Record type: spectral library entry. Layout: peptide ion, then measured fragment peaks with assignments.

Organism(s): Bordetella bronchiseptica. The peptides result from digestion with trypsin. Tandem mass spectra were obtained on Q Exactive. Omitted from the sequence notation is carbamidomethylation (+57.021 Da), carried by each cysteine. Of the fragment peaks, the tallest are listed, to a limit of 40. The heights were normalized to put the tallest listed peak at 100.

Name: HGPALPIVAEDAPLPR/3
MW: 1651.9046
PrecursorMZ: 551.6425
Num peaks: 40
102.055 14 imm. E
104.366 23
104.373 11
110.072 23 imm. H
112.087 8 imm. R-NH3
115.086 8
120.081 60
129.102 25
130.086 12
136.076 9
143.118 11
147.113 14
158.093 11 y1-NH3
175.119 24 y1
183.149 18 internal LP-CO
195.088 11 b2
197.128 9
201.087 14 internal AE
211.143 10 internal LP
224.099 7
233.128 9
255.145 31 y2-NH3
272.171 23 y2
316.115 11 internal AED
363.175 12 b4
379.271 9
407.226 9
417.494 12
448.267 12 a5
476.263 100 b5
482.311 48 y4
553.346 63 y5
554.341 11
658.407 14 a7
668.371 24 y6
686.401 50 b7
786.467 10
797.416 15 y7
868.457 41 y8
967.517 10 y9
Reliability: very high

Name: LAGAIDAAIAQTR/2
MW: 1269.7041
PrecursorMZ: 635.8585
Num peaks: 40
101.071 8 imm. Q
102.055 7
104.053 8
110.071 11
120.081 10
129.066 13 internal AG
129.102 10
133.043 7
136.076 42
155.081 9
157.133 55 a2
158.092 10 y1-NH3
175.119 31 y1
185.128 49 b2
200.102 22 internal AQ
200.139 12
211.143 7
229.116 10 internal ID
242.149 82 b3
258.108 9 internal DAA
285.191 44 a4
300.156 9 internal AID
313.186 43 b4
315.129 7
371.189 7 internal AIDA
390.208 8
404.224 9 y3
475.262 31 y4
489.276 7
560.314 12
588.346 29 y5
646.352 14
659.382 36 y6
689.355 7
730.419 62 y7
845.446 100 y8
891.373 7
958.534 44 y9
1086.589 35 y11
1157.628 9 y12
Reliability: very high

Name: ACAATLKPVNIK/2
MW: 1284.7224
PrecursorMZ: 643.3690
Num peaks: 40
101.072 25
102.055 17
104.548 20
110.072 52
115.087 36
120.081 36
129.102 100 y1-H2O
130.087 36 y1-NH3
136.076 37
141.066 18
143.118 16
147.113 56 y1
169.097 14
173.128 21
175.119 50
186.125 14
187.071 21
197.128 15
204.080 38 a2
207.113 18
212.103 61
215.049 22
232.075 79 b2
242.150 14
244.129 17 internal AAT
258.109 30
260.196 14 y2
303.112 61 b3
311.172 32 internal PVN
374.240 16 y3
424.256 22 internal PVNI
531.204 20
570.362 90 y5
602.322 15
698.453 23 y6
844.428 19
912.586 23 y8
915.465 21
983.622 16 y9
1054.664 27 y10
Reliability: very high